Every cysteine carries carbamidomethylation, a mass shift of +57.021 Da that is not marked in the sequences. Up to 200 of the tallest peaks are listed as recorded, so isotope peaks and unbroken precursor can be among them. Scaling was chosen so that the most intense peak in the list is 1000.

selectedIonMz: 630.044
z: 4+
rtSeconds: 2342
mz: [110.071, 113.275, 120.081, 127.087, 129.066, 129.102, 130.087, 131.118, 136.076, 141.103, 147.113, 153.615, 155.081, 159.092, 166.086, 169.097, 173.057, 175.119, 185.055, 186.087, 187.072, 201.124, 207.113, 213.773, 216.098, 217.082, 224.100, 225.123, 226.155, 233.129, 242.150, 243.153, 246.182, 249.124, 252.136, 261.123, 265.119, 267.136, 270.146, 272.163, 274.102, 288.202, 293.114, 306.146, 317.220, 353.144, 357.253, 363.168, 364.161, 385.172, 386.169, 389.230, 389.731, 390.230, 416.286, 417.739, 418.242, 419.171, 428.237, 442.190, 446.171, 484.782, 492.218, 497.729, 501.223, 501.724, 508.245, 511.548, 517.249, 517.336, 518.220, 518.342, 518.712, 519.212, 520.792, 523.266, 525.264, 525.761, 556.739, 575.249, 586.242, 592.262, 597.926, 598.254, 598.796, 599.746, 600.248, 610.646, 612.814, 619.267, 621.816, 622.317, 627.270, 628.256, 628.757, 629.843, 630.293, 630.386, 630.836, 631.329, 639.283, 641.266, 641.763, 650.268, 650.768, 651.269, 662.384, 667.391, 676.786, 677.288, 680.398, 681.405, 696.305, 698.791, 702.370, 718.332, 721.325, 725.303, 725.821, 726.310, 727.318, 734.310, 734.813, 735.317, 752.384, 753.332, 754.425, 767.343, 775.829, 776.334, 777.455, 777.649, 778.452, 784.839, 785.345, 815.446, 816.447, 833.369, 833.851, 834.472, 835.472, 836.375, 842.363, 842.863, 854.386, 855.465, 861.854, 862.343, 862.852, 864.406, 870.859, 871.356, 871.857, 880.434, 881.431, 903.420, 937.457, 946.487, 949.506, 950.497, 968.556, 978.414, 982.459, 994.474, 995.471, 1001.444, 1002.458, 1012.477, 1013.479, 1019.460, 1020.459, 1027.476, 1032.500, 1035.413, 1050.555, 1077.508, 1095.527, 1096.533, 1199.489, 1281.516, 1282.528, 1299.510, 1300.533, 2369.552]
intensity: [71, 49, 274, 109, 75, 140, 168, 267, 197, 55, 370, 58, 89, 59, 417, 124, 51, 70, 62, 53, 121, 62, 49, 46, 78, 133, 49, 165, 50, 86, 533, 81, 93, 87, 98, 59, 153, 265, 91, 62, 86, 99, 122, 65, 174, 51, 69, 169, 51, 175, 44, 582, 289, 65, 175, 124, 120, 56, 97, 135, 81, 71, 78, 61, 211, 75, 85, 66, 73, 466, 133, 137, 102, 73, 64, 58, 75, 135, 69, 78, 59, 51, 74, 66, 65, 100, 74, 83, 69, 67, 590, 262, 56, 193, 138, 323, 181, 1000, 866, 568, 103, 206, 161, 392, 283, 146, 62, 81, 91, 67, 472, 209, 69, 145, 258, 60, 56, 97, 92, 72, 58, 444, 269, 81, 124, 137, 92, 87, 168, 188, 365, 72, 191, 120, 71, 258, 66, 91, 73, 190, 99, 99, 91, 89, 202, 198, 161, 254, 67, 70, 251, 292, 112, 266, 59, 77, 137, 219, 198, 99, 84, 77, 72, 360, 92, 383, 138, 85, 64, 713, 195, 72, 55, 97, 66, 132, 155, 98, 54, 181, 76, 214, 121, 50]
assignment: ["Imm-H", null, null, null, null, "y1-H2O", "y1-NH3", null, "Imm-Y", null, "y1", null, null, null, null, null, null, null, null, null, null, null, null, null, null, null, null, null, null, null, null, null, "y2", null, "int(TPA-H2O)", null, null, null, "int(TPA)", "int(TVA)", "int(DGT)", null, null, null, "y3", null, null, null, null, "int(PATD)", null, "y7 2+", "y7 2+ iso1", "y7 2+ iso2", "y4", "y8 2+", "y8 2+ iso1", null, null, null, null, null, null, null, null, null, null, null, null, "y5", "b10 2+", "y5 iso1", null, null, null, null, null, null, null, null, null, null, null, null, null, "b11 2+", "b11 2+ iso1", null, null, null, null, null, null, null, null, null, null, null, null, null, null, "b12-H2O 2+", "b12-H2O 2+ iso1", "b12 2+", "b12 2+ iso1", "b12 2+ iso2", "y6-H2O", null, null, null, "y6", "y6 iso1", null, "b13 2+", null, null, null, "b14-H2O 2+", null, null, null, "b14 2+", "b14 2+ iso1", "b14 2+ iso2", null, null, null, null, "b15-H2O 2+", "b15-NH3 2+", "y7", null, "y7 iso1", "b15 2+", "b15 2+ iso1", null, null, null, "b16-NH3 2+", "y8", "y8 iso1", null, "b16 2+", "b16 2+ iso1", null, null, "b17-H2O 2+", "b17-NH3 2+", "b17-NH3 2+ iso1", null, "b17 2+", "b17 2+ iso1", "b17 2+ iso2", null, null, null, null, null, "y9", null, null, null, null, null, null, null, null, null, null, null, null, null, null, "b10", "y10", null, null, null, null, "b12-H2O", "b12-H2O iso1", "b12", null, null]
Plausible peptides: {"DN(+0.98)GDGTHTVHYTPATDGPYTVAVK": "strong"}
Mods: deamidation on N2; Molecular formula: C109H161N29O40; Monoisotopic mass: 2516.1456 Da; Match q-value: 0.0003

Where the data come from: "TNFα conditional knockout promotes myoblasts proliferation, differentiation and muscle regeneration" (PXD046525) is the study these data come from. The origin of the sample is Mus musculus. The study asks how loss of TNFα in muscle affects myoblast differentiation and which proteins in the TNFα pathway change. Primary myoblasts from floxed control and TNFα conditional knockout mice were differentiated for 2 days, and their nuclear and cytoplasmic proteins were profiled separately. The protein sample was treated with trypsin for digestion. The peptide ions were fragmented by HCD; the mass spectrometer was Orbitrap Exploris 480.